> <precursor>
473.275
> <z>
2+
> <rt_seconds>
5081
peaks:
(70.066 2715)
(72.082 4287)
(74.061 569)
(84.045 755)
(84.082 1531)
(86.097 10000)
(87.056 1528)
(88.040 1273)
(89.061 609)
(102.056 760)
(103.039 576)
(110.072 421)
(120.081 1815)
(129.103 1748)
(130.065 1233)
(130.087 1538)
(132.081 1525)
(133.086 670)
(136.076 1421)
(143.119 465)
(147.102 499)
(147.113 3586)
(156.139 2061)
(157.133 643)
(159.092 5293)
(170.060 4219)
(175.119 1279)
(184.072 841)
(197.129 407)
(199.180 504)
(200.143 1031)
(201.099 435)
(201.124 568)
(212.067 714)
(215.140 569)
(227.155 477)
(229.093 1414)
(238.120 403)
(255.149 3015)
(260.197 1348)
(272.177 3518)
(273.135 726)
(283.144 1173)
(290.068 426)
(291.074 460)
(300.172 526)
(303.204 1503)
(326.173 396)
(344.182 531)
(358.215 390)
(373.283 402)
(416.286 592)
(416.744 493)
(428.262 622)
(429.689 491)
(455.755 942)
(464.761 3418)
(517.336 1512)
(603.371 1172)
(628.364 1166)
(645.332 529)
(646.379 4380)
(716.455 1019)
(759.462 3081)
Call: WLETIGVK (secure)
PTMs: none | Explained intensity: 55% | Cleavages seen: 6 of 7 | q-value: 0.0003 | Precursor neutral mass: 944.535 Da | Order taken from the database: G6-V7
Annotation: 72.082 V immonium | 74.061 T immonium | 84.045 E-H2O immonium | 84.082 K-NH3 immonium | 86.097 L/I immonium | 102.056 E immonium | 129.103 y1-H2O | 130.087 y1-NH3 | 147.113 y1 | 159.092 W immonium | 197.129 int. TI-H2O | 215.140 int. TI | 272.177 a2 | 300.172 b2 | 303.204 y3 | 326.173 int. LET-H2O | 344.182 int. LET | 416.286 y4 | 464.761 precursor-NH3 2+ | 517.336 y5 | 628.364 y6-H2O | 646.379 y6 | 759.462 y7

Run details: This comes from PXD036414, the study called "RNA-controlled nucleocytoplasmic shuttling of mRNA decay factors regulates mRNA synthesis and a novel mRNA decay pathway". The specimen is from Saccharomyces cerevisiae. The sample: treatment: anti-FLAG pull-down (bait Xrn1-FLAG); extract: SDS-PAGE in-gel tryptic digest. The protein sample was treated with trypsin for digestion. Spectra were acquired by HCD fragmentation; the instrument was Q Exactive.